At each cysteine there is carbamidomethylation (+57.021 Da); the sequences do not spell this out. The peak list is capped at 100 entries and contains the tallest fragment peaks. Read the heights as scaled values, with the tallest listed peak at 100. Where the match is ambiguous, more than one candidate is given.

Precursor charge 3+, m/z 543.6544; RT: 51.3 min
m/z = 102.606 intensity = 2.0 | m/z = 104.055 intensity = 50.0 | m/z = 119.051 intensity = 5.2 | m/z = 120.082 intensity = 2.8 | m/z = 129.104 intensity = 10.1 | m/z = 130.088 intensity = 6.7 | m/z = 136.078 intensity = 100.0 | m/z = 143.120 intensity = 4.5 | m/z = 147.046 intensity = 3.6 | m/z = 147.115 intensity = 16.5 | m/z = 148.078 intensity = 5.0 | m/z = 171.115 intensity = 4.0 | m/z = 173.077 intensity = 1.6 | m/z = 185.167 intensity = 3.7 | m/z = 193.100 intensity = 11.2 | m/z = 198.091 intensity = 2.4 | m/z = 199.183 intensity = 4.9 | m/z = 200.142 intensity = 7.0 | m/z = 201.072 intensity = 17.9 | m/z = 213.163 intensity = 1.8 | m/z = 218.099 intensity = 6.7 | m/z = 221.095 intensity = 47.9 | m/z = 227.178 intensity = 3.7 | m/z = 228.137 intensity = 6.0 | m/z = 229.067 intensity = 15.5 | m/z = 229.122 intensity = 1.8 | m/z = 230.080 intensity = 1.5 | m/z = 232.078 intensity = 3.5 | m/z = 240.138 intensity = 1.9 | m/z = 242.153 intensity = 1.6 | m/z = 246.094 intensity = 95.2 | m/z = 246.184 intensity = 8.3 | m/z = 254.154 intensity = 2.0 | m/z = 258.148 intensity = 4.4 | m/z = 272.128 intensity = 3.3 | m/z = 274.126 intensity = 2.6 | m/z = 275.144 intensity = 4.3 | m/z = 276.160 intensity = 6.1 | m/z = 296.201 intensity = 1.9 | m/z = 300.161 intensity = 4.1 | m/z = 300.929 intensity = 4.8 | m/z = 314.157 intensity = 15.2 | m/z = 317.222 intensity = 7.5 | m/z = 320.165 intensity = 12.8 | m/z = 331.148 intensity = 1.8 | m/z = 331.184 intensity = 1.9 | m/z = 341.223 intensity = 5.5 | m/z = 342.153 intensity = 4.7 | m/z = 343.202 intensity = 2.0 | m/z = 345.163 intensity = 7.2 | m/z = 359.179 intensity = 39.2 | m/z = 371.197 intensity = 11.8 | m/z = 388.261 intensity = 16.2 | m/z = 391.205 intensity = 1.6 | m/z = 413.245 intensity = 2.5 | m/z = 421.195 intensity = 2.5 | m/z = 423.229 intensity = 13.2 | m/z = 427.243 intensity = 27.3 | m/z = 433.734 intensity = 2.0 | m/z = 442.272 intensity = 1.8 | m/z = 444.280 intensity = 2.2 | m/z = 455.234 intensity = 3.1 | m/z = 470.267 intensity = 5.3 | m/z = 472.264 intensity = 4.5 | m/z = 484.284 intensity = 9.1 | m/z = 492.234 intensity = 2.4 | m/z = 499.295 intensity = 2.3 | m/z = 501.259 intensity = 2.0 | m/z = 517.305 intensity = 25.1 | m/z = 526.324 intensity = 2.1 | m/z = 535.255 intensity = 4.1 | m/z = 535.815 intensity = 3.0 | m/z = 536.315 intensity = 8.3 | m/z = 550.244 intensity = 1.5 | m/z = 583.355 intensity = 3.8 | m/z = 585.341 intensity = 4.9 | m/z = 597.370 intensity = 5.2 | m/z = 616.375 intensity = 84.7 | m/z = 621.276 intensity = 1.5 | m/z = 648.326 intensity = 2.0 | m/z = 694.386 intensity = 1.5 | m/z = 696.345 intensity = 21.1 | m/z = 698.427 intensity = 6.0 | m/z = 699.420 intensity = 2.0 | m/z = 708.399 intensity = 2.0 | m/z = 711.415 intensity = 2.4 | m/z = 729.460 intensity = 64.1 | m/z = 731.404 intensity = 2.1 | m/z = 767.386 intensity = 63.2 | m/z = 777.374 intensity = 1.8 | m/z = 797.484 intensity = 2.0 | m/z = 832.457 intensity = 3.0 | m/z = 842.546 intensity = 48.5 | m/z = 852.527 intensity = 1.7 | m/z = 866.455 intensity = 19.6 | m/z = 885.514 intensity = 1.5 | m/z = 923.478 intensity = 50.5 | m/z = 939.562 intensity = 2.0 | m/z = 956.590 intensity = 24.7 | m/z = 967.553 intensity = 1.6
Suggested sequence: RVDTLLVTDDAGILK (90%)
Mods: none
Monoisotopic mass: 1627.9145 Da
Precursor error: +16.5 ppm
Matched intensity: 12%
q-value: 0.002
Residues the ladder does not order: R1-T4, D10-L14
Annotated peaks:
y1	147.115
y6	616.375
y7	731.404
y8	832.457
b4	472.264
b5	585.341
b6	698.427
y1-H2O	129.104
y1-NH3	130.088
b2-NH3(2+)	120.082
b4-NH3	455.234
Probable co-eluting peptide: YGVACLFEK [z=2] - b2 221.095, y2 276.160, b3 320.165, b4 391.205, y3 423.229, y4 536.315, y5 696.345, y6 767.386, y7 866.455, y8 923.478

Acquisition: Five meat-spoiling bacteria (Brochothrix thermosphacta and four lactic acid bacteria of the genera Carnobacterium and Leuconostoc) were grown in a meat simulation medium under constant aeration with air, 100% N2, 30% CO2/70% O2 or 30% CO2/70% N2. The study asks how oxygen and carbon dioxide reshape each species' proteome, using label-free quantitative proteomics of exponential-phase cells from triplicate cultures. Sample conditions: material: bacterial cells; medium: meat simulation medium; time: exponential growth phase. The protease used was trypsin. Instrument: Q Exactive HF-X (fragmentation by HCD).